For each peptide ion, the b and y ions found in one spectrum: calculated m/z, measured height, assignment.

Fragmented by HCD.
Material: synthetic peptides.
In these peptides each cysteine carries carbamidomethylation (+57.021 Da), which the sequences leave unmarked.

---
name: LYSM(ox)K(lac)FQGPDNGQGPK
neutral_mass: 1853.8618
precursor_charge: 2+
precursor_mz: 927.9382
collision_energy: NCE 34
mz: [147.113, 244.166, 301.187, 364.187, 486.267, 600.310, 812.390, 869.411, 997.470, 1144.538, 1344.654]
rel: [28, 11, 27, 10, 22, 25, 30, 100, 14, 49, 17]
label: ["y1", "y2", "y3", "b3", "y5", "y6", "y8", "y9", "y10", "y11", "y12"]

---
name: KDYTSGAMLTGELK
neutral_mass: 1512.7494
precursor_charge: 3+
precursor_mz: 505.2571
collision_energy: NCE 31
mz: [147.113, 204.100, 244.129, 260.197, 274.158, 326.650, 330.700, 389.239, 396.220, 407.193, 446.261, 460.250, 508.240, 547.309, 554.289, 595.272, 635.821, 652.294, 660.393, 723.331, 791.433, 854.371, 862.470, 967.455]
rel: [84, 4, 11, 57, 13, 3, 4, 47, 4, 17, 50, 11, 1, 100, 7, 18, 4, 24, 58, 89, 17, 41, 5, 10]
label: ["y1", "b3++", "b2", "y2", "y5++", "b6++", "y6++", "y3", "y7++", "b3", "y4", "y9++", "b4", "y5", "y11++", "b5", "y12++", "b6", "y6", "b7", "y7", "b8", "y8", "b9"]

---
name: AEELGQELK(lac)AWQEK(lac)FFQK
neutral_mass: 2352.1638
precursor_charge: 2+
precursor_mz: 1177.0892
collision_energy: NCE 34
mz: [147.113, 201.087, 275.171, 330.130, 422.240, 569.308, 769.424, 898.467, 1026.526, 1283.642]
rel: [15, 100, 18, 64, 33, 58, 44, 26, 38, 26]
label: ["y1", "b2", "y2", "b3", "y3", "y4", "y5", "y6", "y7", "y9"]

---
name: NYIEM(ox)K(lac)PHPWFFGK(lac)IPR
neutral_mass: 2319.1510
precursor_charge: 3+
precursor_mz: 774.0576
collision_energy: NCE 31
mz: [175.119, 272.172, 278.114, 321.700, 385.256, 391.198, 610.335, 642.393, 678.864, 727.391, 766.356, 789.462, 827.449, 839.890, 868.401, 900.966, 936.530, 965.488, 1022.030, 1073.527, 1101.503, 1103.561, 1122.609, 1219.662, 1356.721, 1453.774]
rel: [44, 46, 98, 1, 21, 56, 22, 26, 18, 18, 3, 25, 12, 1, 1, 15, 14, 86, 45, 3, 1, 1, 11, 100, 14, 18]
label: ["y1", "y2", "b2", "y5++", "y3", "b3", "y9++", "y5", "y10++", "y11++", "b11++", "y6", "y12++", "b12++", "b13++", "y13++", "y7", "y14++", "y15++", "b16++", "b8", "y16++", "y8", "y9", "y10", "y11"]

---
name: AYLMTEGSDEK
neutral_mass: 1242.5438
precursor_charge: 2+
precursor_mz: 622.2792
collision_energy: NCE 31
mz: [147.113, 235.108, 276.155, 348.192, 383.167, 391.182, 478.214, 479.232, 505.229, 535.236, 664.278, 765.326, 853.376, 896.367, 1009.451, 1172.514]
rel: [51, 100, 31, 52, 2, 12, 5, 5, 1, 30, 17, 57, 1, 68, 48, 1]
label: ["y1", "b2", "y2", "b3", "y7++", "y3", "y4", "b4", "y9++", "y5", "y6", "y7", "b8", "y8", "y9", "y10"]

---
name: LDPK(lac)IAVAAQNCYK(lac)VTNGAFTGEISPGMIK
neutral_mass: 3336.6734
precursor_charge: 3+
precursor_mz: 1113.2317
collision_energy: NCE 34
mz: [147.113, 229.118, 260.197, 526.287, 545.312, 597.330, 632.344, 639.371, 710.408, 745.428, 809.477, 880.514, 931.492, 951.551, 1032.539, 1179.608, 1250.645, 1307.666]
rel: [10, 8, 8, 32, 100, 14, 47, 30, 29, 14, 32, 16, 31, 13, 39, 23, 16, 22]
label: ["y1", "b2", "y2", "b4", "y5", "b11++", "y6", "b5", "b6", "y7", "b7", "b8", "y9", "b9", "y10", "y11", "y12", "y13"]

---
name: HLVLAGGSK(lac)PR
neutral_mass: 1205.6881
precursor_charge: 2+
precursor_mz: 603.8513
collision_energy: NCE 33
mz: [175.119, 251.150, 272.172, 350.219, 463.303, 472.288, 534.340, 559.320, 616.341, 673.363, 744.400, 857.484, 956.552, 1069.636]
rel: [5, 65, 3, 21, 6, 1, 5, 2, 3, 24, 39, 53, 100, 23]
label: ["y1", "b2", "y2", "b3", "b4", "y3", "b5", "y4", "y5", "y6", "y7", "y8", "y9", "y10"]